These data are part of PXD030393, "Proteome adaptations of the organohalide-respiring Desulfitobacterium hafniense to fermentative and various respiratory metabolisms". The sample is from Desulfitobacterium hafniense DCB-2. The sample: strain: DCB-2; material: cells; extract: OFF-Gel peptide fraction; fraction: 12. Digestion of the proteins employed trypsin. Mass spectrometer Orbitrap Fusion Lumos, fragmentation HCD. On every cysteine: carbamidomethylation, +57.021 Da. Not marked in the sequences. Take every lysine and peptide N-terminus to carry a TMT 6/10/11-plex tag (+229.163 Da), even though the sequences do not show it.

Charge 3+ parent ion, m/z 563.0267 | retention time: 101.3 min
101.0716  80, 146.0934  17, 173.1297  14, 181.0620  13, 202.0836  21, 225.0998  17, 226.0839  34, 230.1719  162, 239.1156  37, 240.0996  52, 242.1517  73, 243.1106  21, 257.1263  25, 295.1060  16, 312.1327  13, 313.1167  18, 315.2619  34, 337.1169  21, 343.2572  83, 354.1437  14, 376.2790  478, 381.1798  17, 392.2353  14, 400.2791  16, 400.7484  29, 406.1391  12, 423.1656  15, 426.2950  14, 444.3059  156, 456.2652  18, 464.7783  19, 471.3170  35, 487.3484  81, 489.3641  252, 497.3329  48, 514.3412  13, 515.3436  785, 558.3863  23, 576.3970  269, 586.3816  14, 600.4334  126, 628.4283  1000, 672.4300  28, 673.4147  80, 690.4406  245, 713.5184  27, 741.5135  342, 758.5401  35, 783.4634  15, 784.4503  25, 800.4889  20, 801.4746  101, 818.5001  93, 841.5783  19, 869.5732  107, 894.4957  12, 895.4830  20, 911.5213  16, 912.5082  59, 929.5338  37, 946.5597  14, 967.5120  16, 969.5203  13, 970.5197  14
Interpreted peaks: 376.2790 is y_1, 489.3641 is y_2, 576.3970 is y_3, 690.4406 is y_4, 818.5001 is y_5, 946.5597 is y_6, 343.2572 is b_1, 444.3059 is b_2, 515.3436 is b_3, 628.4283 is b_4, 741.5135 is b_5, 869.5732 is b_6, 558.3863 is y_3-H2O, 672.4300 is y_4-H2O, 673.4147 is y_4-NH3, 800.4889 is y_5-H2O, 801.4746 is y_5-NH3, 400.7484 is y_5-H2O^2+, 929.5338 is y_6-NH3, 464.7783 is y_6-H2O^2+, 426.2950 is b_2-H2O, 497.3329 is b_3-H2O, 315.2619 is a_1, 487.3484 is a_3, 600.4334 is a_4, 713.5184 is a_5, 841.5783 is a_6, 202.0836 is internal NS, 242.1517 is internal LQ, 243.1106 is internal QN, 257.1263 is internal QQ, 101.0716 is imm(Q), 230.1719 is tag ion
Candidate: LTAILQQNSLK (confidence 99%)
Mods: only the fixed ones
Theoretical neutral mass: 1686.0446 Da
Mass error: +8.1 ppm
Share of listed intensity explained: 88%
Species: Desulfitobacterium hafniense
Neutral mass: 1686.058 Da
Stretches of unproven order: none